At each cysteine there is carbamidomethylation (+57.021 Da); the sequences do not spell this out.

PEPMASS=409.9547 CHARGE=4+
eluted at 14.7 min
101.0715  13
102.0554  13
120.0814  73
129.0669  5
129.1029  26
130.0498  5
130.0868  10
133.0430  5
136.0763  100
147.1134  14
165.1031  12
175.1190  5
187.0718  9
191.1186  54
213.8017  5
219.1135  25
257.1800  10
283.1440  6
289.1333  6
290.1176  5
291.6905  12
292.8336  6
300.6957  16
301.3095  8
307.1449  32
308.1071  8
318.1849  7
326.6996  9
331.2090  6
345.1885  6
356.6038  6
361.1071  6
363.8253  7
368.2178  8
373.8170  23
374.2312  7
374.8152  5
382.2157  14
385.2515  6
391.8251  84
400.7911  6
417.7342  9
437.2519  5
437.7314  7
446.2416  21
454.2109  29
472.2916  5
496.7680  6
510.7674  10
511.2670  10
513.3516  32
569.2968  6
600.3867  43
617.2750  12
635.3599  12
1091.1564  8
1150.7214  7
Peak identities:
147.1134: y1 +K
307.1449: y2 +C
454.2109: y3 +F
617.2750: y4 +Y
635.3599: b5
318.1849: b5(2+)
382.2157: b6(2+) +Q
417.7342: b7(2+) +A
446.2416: b8(2+) +G
510.7674: b9(2+) +E
129.1029: y1-H2O
130.0868: y1-NH3
289.1333: y2-H2O
290.1176: y2-NH3
437.7314: b8-NH3(2+)
101.0715: immonium Q
102.0554: immonium E
120.0814: immonium F
133.0430: immonium C(cam)
136.0763: immonium Y
511.2670: b9(2+) iso1
Suggested sequence: KLQQHQAGEYFCK
Estimated confidence: 99%
Modified residues: only the fixed ones
Formula: C72H109N21O21S
Monoisotopic mass: 1635.7828 Da
Error: +4.2 ppm
Intensity explained: 47%
Source protein: Cartilage intermediate layer protein 1 (CILP, O75339)
Observed mass: 1635.790 Da

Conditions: Origin (species): Homo sapiens. For digestion, trypsin was used. Measured on Q Exactive HF-X (HCD).